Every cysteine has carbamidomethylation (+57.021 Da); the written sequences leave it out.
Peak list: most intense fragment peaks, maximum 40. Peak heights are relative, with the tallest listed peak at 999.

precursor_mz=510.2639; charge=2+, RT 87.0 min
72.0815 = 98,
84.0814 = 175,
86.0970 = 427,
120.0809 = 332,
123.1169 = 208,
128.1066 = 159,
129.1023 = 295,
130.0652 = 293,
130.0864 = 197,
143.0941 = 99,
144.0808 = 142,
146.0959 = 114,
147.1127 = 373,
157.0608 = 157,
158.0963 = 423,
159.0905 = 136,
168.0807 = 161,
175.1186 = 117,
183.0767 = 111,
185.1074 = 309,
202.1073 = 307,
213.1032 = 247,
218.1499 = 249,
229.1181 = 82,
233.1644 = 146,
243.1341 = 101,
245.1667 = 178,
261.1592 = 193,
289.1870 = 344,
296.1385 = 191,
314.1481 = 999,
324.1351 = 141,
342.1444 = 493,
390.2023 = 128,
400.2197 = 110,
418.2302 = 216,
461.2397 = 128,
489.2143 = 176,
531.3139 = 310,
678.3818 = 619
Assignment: [Delta:H(2)C(2)]-EWFLEAAK, probability 85%
Calculated monoisotopic mass: 1018.5124 Da
Precursor error: +0.8 ppm
Share of listed intensity explained: 65%
Cleavages seen: 6 of 7
Observed mass: 1018.513 Da
Ion assignments: immonium K-NH3 = 84.0814 | immonium L/I = 86.0970 | immonium F = 120.0809 | y1-H2O = 129.1023 | y1-NH3 = 130.0864 | y1 = 147.1127 | immonium W = 159.0905 | y2 = 218.1499 | int(FL-CO) = 233.1644 | int(LE) = 243.1341 | int(FL) = 261.1592 | y3 = 289.1870 | a2 = 314.1481 | b2-H2O = 324.1351 | b2 = 342.1444 | int(FLE) = 390.2023 | y4-H2O = 400.2197 | y4 = 418.2302 | int(FLEA) = 461.2397 | b3 = 489.2143 | y5 = 531.3139 | y6 = 678.3818

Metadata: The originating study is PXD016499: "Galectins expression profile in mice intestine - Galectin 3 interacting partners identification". Species: Mus musculus. Experimental condition: strain: C57BL/6; material: jejunum enterocytes. Proteins were cut into peptides with trypsin. Precursor fragmentation: HCD.